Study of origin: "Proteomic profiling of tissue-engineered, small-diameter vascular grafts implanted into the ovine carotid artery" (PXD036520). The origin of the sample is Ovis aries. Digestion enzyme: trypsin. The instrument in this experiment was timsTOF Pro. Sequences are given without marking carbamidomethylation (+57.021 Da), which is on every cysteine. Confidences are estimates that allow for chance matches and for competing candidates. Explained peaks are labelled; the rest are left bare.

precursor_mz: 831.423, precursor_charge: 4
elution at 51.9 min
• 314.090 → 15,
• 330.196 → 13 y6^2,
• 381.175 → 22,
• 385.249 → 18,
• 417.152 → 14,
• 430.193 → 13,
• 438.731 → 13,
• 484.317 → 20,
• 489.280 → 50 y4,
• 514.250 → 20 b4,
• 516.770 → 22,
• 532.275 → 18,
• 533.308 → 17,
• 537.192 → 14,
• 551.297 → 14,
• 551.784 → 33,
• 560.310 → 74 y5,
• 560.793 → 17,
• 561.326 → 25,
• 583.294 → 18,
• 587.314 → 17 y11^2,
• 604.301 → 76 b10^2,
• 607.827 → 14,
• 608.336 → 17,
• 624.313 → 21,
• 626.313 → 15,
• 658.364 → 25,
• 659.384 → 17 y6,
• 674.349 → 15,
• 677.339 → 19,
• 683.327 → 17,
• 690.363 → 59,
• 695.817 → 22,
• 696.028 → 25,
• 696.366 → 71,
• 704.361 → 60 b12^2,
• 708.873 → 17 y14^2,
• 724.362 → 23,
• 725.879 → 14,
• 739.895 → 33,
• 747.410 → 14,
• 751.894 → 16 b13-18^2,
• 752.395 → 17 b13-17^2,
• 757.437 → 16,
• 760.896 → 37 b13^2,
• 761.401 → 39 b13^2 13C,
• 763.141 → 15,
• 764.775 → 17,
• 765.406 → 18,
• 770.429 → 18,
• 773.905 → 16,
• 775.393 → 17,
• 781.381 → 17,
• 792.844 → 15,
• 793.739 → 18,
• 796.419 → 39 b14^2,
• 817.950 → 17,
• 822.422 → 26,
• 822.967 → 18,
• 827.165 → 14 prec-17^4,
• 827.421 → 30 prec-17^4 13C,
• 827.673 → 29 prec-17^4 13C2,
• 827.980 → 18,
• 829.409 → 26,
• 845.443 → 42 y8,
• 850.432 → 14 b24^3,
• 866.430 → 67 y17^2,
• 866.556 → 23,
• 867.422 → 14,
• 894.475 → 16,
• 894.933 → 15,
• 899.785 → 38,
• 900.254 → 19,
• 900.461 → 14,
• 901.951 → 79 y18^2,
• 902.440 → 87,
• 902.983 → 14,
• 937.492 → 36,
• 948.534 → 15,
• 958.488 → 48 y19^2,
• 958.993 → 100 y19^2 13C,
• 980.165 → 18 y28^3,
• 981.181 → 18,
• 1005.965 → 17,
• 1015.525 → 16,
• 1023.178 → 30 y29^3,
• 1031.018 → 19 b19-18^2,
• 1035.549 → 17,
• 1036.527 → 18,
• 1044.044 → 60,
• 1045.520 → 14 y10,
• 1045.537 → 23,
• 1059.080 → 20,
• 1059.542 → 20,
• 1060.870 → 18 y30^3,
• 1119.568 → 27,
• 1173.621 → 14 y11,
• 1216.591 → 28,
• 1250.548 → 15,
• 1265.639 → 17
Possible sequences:
1. (+43.01)-VLEELHKAEDSLLAADETAAKAEADVASLNR: fair